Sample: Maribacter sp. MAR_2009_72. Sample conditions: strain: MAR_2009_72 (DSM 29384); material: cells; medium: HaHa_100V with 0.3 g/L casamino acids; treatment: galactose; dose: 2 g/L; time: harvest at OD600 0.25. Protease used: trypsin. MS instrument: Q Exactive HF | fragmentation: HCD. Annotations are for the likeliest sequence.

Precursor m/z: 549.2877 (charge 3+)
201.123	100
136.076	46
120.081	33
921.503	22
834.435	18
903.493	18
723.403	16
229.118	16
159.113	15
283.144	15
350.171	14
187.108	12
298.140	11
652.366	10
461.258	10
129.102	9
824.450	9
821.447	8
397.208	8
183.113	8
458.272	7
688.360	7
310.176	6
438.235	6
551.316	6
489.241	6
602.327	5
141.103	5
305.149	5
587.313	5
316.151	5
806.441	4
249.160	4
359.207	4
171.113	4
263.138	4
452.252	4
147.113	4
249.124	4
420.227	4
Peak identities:
120.081  immonium F
129.102  y1-H2O
136.076  immonium Y
147.113  y1
159.113  internal SV-CO
187.108  internal SV
201.123  a2
229.118  b2
263.138  internal VY
298.140  b3-H2O
310.176  y2
316.151  b3
350.171  internal SVY
397.208  b4-H2O
420.227  y3-H2O
438.235  y3
452.252  y8-H2O²⁺
461.258  y8²⁺
551.316  y4
652.366  y5
723.403  y6
806.441  y7-H2O
824.450  y7
903.493  y8-H2O
921.503  y8
Proposed peptide: DLSVYFPTATLQYK 0.99
Modified residues: none | Calculated monoisotopic mass: 1644.8399 Da | Cleavages seen: 10 of 13 | Measured neutral mass: 1644.841 Da